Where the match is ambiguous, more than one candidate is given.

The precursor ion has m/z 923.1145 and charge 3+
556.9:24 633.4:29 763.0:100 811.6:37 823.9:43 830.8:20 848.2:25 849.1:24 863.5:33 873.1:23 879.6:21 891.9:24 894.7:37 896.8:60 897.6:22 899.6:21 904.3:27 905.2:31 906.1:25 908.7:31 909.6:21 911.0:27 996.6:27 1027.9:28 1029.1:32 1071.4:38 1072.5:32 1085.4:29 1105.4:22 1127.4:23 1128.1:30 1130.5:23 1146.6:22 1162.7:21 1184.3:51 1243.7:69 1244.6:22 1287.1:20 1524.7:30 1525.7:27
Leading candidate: QQEQPFDGVTIPAGQVYYIGANSER
Estimated confidence: 0.90
PTMs: none | Molecular formula: C122H183N33O41 | Theoretical neutral mass: 2766.3249 Da | Precursor error: -1.2 ppm | Matched intensity: 30% | Cleavages seen: 5 of 24 | Source protein: Uncharacterized protein (KP509_09G067800, A0A8T2U166) | Species: Ceratopteris richardii | Neutral mass: 2766.322 Da
Peak identities:
556.9 24 none
633.4 29 y6
763.0 100 y14^2
811.6 37 none
823.9 43 none
830.8 20 none
848.2 25 none
849.1 24 none
863.5 33 none
873.1 23 b7
879.6 21 none
891.9 24 none
894.7 37 none
896.8 60 none
897.6 22 none
899.6 21 none
904.3 27 none
905.2 31 none
906.1 25 none
908.7 31 none
909.6 21 none
911.0 27 none
996.6 27 y19-H2O^2
1027.9 28 none
1029.1 32 none
1071.4 38 none
1072.5 32 none
1085.4 29 none
1105.4 22 none
1127.4 23 y21^2
1128.1 30 none
1130.5 23 b10
1146.6 22 none
1162.7 21 none
1184.3 51 none
1243.7 69 b11
1244.6 22 b11 isotope
1287.1 20 none
1524.7 30 y14
1525.7 27 y14 isotope

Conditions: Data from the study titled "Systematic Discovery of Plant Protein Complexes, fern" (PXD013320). Derived from Ceratopteris richardii. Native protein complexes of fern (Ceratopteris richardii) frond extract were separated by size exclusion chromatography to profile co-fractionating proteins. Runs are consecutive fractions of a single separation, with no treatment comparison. Sample details: run type: fraction series; material: frond extract; extract: native extract, size exclusion chromatography. The sample was digested using trypsin. Which instrument? Orbitrap Fusion. Fragment masses are of low resolution, good to about 0.5 m/z.